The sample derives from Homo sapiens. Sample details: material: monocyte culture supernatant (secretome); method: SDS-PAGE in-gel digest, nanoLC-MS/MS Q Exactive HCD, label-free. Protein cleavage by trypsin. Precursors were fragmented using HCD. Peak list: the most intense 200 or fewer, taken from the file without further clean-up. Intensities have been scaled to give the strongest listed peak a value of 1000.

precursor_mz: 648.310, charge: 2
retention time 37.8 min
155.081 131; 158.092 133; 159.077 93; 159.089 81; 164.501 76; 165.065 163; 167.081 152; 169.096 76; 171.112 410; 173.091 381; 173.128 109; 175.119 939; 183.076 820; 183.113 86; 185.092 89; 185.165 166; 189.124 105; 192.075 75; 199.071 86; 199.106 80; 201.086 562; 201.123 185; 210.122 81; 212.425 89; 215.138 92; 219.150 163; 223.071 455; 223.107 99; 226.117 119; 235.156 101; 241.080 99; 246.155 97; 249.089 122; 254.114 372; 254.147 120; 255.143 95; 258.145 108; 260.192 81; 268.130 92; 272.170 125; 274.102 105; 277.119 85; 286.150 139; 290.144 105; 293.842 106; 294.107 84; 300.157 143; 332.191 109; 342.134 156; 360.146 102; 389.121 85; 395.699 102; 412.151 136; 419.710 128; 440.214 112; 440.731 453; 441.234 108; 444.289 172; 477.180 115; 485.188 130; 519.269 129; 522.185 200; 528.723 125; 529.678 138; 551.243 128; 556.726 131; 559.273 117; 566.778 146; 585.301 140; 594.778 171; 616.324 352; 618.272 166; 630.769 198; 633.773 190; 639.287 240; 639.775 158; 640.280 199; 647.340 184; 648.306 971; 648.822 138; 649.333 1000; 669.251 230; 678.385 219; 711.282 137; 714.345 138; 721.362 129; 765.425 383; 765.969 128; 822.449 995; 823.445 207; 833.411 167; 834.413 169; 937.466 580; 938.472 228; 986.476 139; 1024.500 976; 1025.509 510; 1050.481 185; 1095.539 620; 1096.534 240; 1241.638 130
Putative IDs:
1. [Acetyl]-ASASDGSSFVVAR [90%]
Modifications: acetylation on the N-terminus | Matched intensity: 42% | Bond coverage: 9 of 12 | Source protein: Golgi-associated plant pathogenesis-related protein 1 (GLIPR2, Q9H4G4) | Species: Homo sapiens | Observed mass: 1294.605 Da
Peaks accounted for:
158.092  y1-NH3
159.077  internal SA
171.112  internal VA
173.091  a2
175.119  y1
183.076  b2-H2O
201.086  b2
246.155  y2
254.114  b3-H2O
274.102  internal ASD
444.289  y4
678.385  y6
765.425  y7
822.449  y8
823.445  y8 isotope
937.466  y9
938.472  y9 isotope
1024.500  y10
1025.509  y10 isotope
1050.481  b11
1095.539  y11
1096.534  y11 isotope